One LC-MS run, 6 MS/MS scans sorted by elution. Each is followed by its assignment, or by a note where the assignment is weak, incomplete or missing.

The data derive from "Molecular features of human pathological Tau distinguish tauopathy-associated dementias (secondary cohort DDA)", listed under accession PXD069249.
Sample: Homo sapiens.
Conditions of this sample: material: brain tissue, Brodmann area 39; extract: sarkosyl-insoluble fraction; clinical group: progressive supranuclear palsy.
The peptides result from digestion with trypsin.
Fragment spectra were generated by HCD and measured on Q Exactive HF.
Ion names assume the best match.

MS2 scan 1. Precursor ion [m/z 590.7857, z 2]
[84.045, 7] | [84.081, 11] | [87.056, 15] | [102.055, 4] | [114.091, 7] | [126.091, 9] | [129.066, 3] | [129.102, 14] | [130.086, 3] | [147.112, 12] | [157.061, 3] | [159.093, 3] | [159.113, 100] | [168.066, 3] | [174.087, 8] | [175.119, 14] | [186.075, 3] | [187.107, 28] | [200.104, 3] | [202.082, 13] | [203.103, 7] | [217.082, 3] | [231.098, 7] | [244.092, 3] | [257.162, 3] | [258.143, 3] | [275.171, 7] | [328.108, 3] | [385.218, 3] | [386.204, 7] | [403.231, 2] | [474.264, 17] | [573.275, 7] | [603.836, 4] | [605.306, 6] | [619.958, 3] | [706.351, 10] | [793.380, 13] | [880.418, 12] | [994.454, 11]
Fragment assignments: 147.11 = y1 +K, 275.17 = y2 +Q, 403.23 = y3 +Q, 474.26 = y4 +A, 605.31 = y5 +M, 706.35 = y6 +T, 793.38 = y7 +S, 880.42 = y8 +S, 994.45 = y9 +N, 187.11 = b2 +SV, 129.10 = y1-H2O, 130.09 = y1-NH3, 257.16 = y2-H2O, 258.14 = y2-NH3, 385.22 = y3-H2O, 386.20 = y3-NH3, 159.11 = a2, 174.09 = internal NS-CO, 200.10 = internal AQ, 202.08 = internal NS, 84.05 = imm(Q-NH3), 84.08 = imm(K-NH3), 87.06 = imm(N)
Sequence: SVNSSTMAQQK (99%)
Modifications: none | Monoisotopic mass: 1179.5554 Da | Stretches of unproven order: S1-V2

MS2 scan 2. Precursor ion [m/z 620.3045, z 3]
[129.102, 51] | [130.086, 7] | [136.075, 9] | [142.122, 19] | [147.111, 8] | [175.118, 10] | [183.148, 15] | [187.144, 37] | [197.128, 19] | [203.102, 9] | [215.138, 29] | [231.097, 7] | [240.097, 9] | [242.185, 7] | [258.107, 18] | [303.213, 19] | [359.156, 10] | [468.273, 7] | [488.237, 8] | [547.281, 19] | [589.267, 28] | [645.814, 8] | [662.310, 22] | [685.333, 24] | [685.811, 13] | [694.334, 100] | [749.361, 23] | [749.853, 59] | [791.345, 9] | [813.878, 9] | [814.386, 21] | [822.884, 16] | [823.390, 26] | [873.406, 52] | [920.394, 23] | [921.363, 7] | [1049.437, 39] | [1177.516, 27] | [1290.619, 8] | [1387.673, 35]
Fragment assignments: 147.11 = y1 +K, 303.21 = y2 +R, 547.28 = y4 +ED, 662.31 = y5 +D, 791.35 = y6 +E, 920.39 = y7 +E, 1049.44 = y8 +E, 1177.52 = y9 +K, 589.27 = y9^2+, 1290.62 = y10 +L, 645.81 = y10^2+, 1387.67 = y11 +P, 694.33 = y11^2+, 822.88 = y13^2+ +EQ, 873.41 = y14^2+ +T, 215.14 = b2 +IT, 129.10 = y1-H2O, 130.09 = y1-NH3, 685.33 = y11-H2O^2+, 749.36 = y12-H2O^2+, 749.85 = y12-NH3^2+, 813.88 = y13-H2O^2+, 814.39 = y13-NH3^2+, 197.13 = b2-H2O, 187.14 = a2, 203.10 = internal TE-CO, 231.10 = internal TE, 240.10 = internal EQ-H2O, 242.19 = internal LK, 258.11 = internal EQ, 359.16 = internal TEQ, 823.39 = y13^2+ isotope
Sequence: ITEQPLKEEEDEDRK (99%)
Modifications: none | Monoisotopic mass: 1857.8956 Da | Stretches of unproven order: E3-Q4, E12-D13

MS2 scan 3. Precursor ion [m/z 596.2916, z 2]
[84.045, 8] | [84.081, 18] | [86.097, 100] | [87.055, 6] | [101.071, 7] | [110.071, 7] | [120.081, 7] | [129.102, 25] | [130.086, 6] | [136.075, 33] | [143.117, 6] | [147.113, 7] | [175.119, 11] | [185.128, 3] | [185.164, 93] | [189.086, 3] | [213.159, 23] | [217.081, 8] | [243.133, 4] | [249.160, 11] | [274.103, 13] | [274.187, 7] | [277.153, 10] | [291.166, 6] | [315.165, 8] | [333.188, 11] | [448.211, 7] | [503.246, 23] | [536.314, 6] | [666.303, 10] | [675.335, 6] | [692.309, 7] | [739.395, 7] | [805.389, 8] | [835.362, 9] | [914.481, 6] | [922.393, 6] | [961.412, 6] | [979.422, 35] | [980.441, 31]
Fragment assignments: 175.12 = y1 +R, 333.19 = y3 +SA, 448.21 = y4 +D, 675.34 = y6 +NL, 835.36 = y8 +GC, 922.39 = y9 +S, 979.42 = y10 +G, 213.16 = b2 +VI, 961.41 = y10-H2O, 185.16 = a2, 274.10 = internal DSA, 315.17 = internal IGSG, 86.10 = imm(L/I), 87.06 = imm(N)
Sequence: VIGSGCNLDSAR (99%)
Modifications: none | Monoisotopic mass: 1190.5714 Da | Stretches of unproven order: V1-I2, G5-C6, N7-L8, S10-A11

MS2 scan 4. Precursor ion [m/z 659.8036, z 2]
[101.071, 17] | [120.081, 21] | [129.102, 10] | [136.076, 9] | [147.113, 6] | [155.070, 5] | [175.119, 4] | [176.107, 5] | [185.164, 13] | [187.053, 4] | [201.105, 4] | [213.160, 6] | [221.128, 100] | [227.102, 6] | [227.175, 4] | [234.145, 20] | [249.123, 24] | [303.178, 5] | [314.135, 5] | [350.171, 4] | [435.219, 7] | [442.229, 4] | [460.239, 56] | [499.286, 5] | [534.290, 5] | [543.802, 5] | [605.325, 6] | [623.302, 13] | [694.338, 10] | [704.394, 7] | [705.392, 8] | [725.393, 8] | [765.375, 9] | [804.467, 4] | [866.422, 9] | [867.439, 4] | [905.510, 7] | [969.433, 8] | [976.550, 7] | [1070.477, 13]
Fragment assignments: 147.11 = y1 +K, 234.15 = y2 +S, 460.24 = y4 +PE, 623.30 = y5 +Y, 694.34 = y6 +A, 765.38 = y7 +A, 866.42 = y8 +T, 969.43 = y9 +C, 1070.48 = y10 +T, 249.12 = b2 +TF, 350.17 = b3 +T, 129.10 = y1-H2O, 442.23 = y4-H2O, 221.13 = a2, 227.10 = internal PE, 314.14 = internal PES, 120.08 = imm(F), 136.08 = imm(Y)
Sequence: TFTCTAAYPESK (99%)
Modifications: none | Monoisotopic mass: 1317.5911 Da | Stretches of unproven order: T1-F2, P9-E10
Another precursor seems to contribute: VLQATVVAVGSGSK/2 at m/z 658.38, with 213.16 = b2, 435.22 = y5, 534.29 = y6, 605.33 = y7, 704.39 = y8

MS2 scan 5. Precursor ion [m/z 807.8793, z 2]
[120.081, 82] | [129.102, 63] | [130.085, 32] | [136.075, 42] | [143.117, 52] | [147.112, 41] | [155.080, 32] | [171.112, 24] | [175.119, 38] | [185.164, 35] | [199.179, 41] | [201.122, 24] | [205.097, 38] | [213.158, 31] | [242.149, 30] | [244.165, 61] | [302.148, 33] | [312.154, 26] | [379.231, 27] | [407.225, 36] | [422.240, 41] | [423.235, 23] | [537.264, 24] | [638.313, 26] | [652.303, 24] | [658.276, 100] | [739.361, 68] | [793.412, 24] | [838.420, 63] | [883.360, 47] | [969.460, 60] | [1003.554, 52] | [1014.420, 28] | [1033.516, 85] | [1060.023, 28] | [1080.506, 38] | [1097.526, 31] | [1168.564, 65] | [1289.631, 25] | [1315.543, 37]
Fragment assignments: 147.11 = y1 +K, 244.17 = y2 +P, 407.23 = y3 +Y, 1033.52 = y9, 129.10 = y1-H2O, 130.09 = y1-NH3, 205.10 = a2, 312.15 = internal PVD, 120.08 = imm(F), 136.08 = imm(Y)
Sequence: MTSNFPVDLSDYPK at M+1 (75%); else anything else (25%)
Another precursor seems to contribute: FGIQAQMVTTDFQK/2 at m/z 807.41, with 422.24 = y3, 537.26 = y4, 638.31 = y5, 739.36 = y6, 1097.53 = y9, 1168.56 = y10

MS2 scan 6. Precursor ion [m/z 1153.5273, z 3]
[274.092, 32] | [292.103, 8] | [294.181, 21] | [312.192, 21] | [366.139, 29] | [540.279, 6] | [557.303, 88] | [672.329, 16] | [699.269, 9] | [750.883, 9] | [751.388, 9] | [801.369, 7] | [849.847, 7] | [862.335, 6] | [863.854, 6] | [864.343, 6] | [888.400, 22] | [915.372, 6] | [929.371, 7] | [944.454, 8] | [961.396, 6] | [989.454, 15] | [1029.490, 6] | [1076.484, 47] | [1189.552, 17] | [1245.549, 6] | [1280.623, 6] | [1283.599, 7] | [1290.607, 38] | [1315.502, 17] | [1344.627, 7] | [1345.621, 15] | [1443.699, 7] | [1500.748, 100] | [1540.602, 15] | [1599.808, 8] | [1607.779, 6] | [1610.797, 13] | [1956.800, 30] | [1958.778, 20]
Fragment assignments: 557.30 = y5, 672.33 = y6 +D, 801.37 = y7 +E, 888.40 = y8 +S, 989.45 = y9 +T, 1076.48 = y10 +S, 1189.55 = y11 +I, 1290.61 = y12 +T, 1500.75 = y14 +PI, 750.88 = y14^2+, 1599.81 = y15 +V, 540.28 = y5-NH3, 699.27 = b14-NH3^2+, 294.18 = internal PIT-H2O, 312.19 = internal PIT, 751.39 = y14^2+ isotope
Sequence: KFCAGGSYVGEDCPQWMVPITISTSEDPNQAK (90%)
Modifications: none | Monoisotopic mass: 3457.5629 Da | Stretches of unproven order: K1-M17, P19-I20, P28-K32